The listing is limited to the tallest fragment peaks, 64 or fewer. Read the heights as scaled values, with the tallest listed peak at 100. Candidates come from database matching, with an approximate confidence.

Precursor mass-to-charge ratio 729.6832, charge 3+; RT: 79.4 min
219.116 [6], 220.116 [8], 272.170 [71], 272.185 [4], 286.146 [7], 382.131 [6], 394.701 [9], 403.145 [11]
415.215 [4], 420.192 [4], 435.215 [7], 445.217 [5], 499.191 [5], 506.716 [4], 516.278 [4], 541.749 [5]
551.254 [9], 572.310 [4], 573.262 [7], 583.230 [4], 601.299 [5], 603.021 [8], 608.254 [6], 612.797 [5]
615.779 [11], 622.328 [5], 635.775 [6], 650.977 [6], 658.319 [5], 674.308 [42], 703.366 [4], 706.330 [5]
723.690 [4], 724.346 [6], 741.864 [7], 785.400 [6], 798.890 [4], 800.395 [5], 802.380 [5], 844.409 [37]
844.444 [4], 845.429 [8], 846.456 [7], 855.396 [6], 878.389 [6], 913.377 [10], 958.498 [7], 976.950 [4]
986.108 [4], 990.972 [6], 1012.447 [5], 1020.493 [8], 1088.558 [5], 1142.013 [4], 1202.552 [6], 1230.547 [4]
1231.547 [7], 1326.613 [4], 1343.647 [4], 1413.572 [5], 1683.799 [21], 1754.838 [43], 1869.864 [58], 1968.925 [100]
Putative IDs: {"FAVDASNLFNEIGLTEGDPR with a sodium ion in place of a proton (+21.982 Da); the site is not settled": "probable, 90%"}
Measured neutral mass: 2186.028 Da
Identified fragments: y2 at 272.170; y5 at 573.262; y6 at 674.308; y8 at 844.409; y13²⁺ at 741.864; y14²⁺ at 798.890; y15 at 1683.799; y16 at 1754.838; y17 at 1869.864; y18 at 1968.925; y19²⁺ at 1020.493; b2 at 219.116; b11 at 1230.547; b12 at 1343.647; b8-H2O at 800.395; b12-NH3 at 1326.613; a11 at 1202.552; precursor-H2O³⁺ at 723.690; int. TEGD at 403.145

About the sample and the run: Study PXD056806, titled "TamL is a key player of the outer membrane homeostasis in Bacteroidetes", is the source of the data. The sample material stems from Flavobacterium johnsoniae. Sample details: medium: CYE medium. The digesting enzyme was trypsin. Note that the instrument was timsTOF Pro.